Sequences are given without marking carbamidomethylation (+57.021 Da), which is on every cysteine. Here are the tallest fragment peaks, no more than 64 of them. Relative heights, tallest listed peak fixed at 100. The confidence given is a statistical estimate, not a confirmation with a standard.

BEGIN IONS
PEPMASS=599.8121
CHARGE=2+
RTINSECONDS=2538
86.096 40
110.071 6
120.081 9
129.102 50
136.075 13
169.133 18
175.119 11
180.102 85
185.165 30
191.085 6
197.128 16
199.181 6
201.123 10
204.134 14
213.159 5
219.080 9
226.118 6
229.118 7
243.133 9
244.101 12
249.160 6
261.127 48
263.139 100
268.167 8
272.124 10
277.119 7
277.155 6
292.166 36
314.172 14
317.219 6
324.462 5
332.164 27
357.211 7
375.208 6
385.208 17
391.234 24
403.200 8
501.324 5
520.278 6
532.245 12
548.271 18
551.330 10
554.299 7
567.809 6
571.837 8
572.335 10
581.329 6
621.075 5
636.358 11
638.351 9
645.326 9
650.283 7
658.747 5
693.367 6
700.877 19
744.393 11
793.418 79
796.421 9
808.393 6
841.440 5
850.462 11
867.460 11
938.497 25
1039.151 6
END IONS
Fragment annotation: 86.096 (L/I immonium), 120.081 (F immonium), 136.075 (Y immonium), 197.128 (b2-CH4SO), 261.127 (b2), 263.139 (y2), 268.167 (b3-CH4SO), 272.124 (AAE internal), 314.172 (AEL internal), 332.164 (b3), 375.208 (a4), 385.208 (AAEL internal), 391.234 (y3), 403.200 (b4), 532.245 (b5), 554.299 (y4), 567.809 (parent-CH4SO 2+), 581.329 (b6-CH4SO), 645.326 (b6), 744.393 (b7-CH4SO), 796.421 (y6), 808.393 (b7), 867.460 (y7), 938.497 (y8)
Proposed peptide: LM[+15.9949]AAELYKPF
Confidence: almost certain, 99%
PTMs: oxidation on M2
Molecular formula: C57H87N11O15S
Theoretical neutral mass: 1197.6104 Da
Error: -0.6 ppm
Bond coverage: 7 of 9
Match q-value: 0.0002
Protein match: DNA-directed RNA polymerase subunit beta' (rpoC, A0A2G9IHY2)
Location: 394-403
Taxon: Prevotella intermedia
Precursor neutral mass: 1197.610 Da
Stretches of unproven order: L1-M2, P9-F10

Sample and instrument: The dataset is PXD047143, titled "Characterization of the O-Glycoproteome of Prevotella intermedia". Sample source (organism): Prevotella intermedia ATCC 25611 = DSM 20706. Recorded for this sample: strain: ATCC 25611. Cleavage enzyme: trypsin. Data acquired on Orbitrap Fusion Lumos.